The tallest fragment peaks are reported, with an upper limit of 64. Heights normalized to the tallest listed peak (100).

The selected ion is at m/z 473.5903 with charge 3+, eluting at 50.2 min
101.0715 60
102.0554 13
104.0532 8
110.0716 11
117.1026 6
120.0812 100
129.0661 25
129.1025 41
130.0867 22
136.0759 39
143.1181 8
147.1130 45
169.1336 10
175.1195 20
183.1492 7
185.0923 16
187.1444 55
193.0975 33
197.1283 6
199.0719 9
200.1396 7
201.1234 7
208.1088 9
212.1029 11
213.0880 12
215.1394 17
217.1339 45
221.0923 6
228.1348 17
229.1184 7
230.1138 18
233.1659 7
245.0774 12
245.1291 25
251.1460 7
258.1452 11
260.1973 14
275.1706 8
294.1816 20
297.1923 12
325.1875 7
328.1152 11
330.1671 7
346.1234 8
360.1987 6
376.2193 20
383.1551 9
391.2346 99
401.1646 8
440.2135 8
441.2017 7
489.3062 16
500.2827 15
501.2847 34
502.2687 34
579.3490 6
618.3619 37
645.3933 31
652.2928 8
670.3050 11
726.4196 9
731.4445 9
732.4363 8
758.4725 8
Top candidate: GATIDETIVQPFK
ID confidence: confident
Modifications: none
Elemental formula: C64H103N15O21
Calculated mass: 1417.7453 Da
Intensity explained: 67%
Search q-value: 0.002
Observed mass: 1417.749 Da
Residues whose order the peaks leave open: G1-A2, I4-T7, V9-Q10
Peak identities: 147.1130: y1, 294.1816: y2, 391.2346: y3, 618.3619: y5, 731.4445: y6, 129.0661: b2, 230.1138: b3, 129.1025: y1-H2O, 130.0867: y1-NH3, 501.2847: y4-H2O, 502.2687: y4-NH3, 212.1029: b3-H2O, 325.1875: b4-H2O, 440.2135: b5-H2O, 670.3050: b7-H2O, 101.0715: a2, 187.1444: internal-TI-CO, 197.1283: internal-TI-H2O, 200.1396: internal-VQ-CO, 201.1234: internal-ID-CO, 215.1394: internal-TI, 217.1339: internal-PF-CO, 228.1348: internal-VQ, 229.1184: internal-ID, 245.0774: internal-DE, 245.1291: internal-PF, 328.1152: internal-DET-H2O, 330.1671: internal-TID, 346.1234: internal-DET, 102.0554: imm(E), 120.0812: imm(F)

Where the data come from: The digestion used trypsin. Fragmentation method: HCD.